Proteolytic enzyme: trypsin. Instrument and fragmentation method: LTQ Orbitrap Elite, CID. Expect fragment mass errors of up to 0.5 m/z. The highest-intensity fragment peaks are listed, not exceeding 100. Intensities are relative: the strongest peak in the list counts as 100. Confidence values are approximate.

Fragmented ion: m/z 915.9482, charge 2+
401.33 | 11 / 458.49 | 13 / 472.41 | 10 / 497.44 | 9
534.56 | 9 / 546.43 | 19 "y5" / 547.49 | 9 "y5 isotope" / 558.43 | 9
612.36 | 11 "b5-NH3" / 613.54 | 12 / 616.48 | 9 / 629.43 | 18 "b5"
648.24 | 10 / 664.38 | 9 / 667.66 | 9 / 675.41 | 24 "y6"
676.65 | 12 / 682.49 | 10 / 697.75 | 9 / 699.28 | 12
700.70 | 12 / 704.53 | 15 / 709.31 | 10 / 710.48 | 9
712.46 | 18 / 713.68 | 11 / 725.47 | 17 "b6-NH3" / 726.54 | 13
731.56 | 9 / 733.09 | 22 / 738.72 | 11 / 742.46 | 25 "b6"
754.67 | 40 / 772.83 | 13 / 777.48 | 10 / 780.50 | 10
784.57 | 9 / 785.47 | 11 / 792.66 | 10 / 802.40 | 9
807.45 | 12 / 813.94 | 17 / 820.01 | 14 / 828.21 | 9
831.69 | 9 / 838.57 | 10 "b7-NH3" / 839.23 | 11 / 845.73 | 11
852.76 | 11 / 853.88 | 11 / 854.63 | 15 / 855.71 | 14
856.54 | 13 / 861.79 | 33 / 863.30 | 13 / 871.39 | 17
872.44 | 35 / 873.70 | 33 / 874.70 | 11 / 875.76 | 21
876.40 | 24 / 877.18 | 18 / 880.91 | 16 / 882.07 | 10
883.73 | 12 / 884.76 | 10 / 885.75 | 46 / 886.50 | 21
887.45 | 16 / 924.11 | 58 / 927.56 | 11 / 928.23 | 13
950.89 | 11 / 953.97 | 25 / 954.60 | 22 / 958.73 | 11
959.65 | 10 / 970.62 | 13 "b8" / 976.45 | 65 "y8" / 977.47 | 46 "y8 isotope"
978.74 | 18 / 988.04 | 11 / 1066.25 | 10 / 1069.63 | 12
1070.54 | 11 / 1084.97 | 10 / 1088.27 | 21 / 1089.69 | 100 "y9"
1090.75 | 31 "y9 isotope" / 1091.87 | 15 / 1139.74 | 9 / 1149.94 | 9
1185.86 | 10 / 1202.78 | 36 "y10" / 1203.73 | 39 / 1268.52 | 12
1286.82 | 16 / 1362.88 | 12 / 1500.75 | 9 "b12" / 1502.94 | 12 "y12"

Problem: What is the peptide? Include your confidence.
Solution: NDVEK[+43.0058]IIDWENTSPK
Certainty: fairly confident

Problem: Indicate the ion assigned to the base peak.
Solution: The identity of the m/z 1089.69 peak is y9: the last 9 residues (IDWENTSPK), charge 1+.